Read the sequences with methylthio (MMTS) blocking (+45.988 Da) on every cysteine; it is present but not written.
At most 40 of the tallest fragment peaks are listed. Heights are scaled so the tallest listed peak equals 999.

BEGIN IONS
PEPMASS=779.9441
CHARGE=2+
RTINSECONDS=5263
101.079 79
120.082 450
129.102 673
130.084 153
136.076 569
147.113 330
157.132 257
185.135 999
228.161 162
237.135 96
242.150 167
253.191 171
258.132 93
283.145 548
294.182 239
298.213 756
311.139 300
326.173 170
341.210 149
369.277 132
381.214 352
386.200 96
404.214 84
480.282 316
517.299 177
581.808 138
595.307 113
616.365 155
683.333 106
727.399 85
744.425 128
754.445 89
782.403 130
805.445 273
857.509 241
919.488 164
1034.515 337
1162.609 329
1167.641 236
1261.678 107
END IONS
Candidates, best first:
#1 LALVKDNPLDVSFK (confidence 0.99)
Modifications: none
Formula: C72H119N17O21
Mass error: -1.9 ppm
Explained intensity: 52%
Bonds covered: 10 of 13
Order not fixed by the main ion series: L1-L3, P8-L9
What each peak is: {"120.082": "immonium F", "129.102": "y1-H2O", "130.084": "y1-NH3", "147.113": "y1", "157.132": "a2", "294.182": "y2", "298.213": "b3", "326.173": "internal PLD", "381.214": "y3", "480.282": "y4", "581.808": "y10 2+", "595.307": "y5", "754.445": "b7", "805.445": "y7", "919.488": "y8", "1034.515": "y9", "1162.609": "y10", "1261.678": "y11"}

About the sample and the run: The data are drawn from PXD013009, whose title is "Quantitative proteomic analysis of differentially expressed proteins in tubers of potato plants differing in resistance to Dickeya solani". The sample was prepared from Solanum tuberosum. Recorded for this sample: material: tuber tissue. Digested with trypsin. The instrument in this experiment was Q Exactive.